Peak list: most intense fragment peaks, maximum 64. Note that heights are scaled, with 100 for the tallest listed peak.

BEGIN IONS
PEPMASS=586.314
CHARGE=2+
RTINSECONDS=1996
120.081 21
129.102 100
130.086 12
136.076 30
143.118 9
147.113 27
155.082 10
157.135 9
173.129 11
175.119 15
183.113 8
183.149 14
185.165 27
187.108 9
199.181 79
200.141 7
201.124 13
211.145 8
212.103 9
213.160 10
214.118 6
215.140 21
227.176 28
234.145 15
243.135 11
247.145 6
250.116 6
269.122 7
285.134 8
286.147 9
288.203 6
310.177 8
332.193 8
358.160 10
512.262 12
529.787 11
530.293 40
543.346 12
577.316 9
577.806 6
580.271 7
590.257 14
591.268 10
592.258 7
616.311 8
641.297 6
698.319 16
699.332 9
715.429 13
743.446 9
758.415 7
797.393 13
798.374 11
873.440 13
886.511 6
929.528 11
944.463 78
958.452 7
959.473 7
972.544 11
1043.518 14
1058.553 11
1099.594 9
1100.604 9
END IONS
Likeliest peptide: KVFVGEFMSK [99%]
Molecular formula: C55H86N12O14S
Calculated mass: 1170.6107 Da
Share of listed intensity explained: 35%
Peak assignments: 120.081 is F immonium, 129.102 is y1-18, 130.086 is y1-17, 147.113 is y1, 211.145 is b2-17, 234.145 is y2, 512.262 is y4, 577.316 is parent-18^2+, 577.806 is parent-17^2+, 641.297 is y5, 698.319 is y6, 797.393 is y7, 944.463 is y8, 1043.518 is y9

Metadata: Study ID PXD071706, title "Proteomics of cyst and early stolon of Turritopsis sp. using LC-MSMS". The sample: organism: Turritopsis sp; material: early stolon; treatment: mechanical injury. Digestion: trypsin. The fragmentation method was HCD, and the measurements were made on LTQ Orbitrap.